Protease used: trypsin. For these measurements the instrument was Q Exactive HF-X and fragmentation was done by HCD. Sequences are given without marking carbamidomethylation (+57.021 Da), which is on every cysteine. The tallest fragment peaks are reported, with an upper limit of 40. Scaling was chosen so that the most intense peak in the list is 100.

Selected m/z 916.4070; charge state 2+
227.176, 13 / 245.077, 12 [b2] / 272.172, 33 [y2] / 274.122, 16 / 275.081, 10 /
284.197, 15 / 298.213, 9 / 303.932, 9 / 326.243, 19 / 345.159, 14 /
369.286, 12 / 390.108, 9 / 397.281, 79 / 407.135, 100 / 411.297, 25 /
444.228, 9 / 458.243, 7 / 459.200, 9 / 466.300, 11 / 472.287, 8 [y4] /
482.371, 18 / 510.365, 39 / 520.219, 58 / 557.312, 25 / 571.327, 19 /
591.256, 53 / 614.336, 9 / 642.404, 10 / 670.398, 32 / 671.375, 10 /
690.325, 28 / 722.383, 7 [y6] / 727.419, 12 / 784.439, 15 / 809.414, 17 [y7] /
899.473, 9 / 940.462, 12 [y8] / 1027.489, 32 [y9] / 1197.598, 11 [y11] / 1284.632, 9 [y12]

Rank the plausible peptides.
DESTDSGLSMSSYSIPR
ID confidence: 99%

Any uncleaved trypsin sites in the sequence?
None were missed.

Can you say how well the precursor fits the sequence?
Calculated m/z 916.4044 implies an error of +2.9 ppm.

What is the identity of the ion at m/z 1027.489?
The signal at m/z 1027.489 corresponds to y9, namely the last 9 residues (SMSSYSIPR), charge 1+.

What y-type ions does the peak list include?
y2, y4, y6, y7, y8, y9, y11 and y12.